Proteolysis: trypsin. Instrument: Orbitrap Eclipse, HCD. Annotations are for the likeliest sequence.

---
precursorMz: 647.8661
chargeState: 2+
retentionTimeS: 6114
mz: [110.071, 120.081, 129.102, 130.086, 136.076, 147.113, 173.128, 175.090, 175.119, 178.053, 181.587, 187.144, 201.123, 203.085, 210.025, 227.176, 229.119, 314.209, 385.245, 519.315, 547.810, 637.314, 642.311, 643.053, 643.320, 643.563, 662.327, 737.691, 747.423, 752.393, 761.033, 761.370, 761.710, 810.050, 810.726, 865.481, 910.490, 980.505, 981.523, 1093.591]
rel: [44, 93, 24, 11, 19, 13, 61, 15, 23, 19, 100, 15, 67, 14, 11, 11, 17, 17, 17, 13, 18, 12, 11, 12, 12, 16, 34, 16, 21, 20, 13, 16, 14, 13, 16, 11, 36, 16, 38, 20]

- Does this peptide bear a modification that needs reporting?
  None to report.

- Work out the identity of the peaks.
  147.113 is y1 +K, 519.315 is y5, 747.423 is y7 +DL, 910.490 is y8 +Y, 981.523 is y9 +A, 547.810 is y10^2 +L, 201.123 is b2 +SL, 314.209 is b3 +L, 385.245 is b4 +A, 129.102 is y1-H2O, 130.086 is y1-NH3, 173.128 is a2, 136.076 is Imm-Y

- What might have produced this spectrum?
  1. SLLAYDLGLTTK (confidence 99%)
Looks chimeric with: MALDIEIATYR, charge 2, m/z 648.34; its peaks: 175.119 is y1, 203.085 is b2, 752.393 is y6, 865.481 is y7, 980.505 is y8, 1093.591 is y9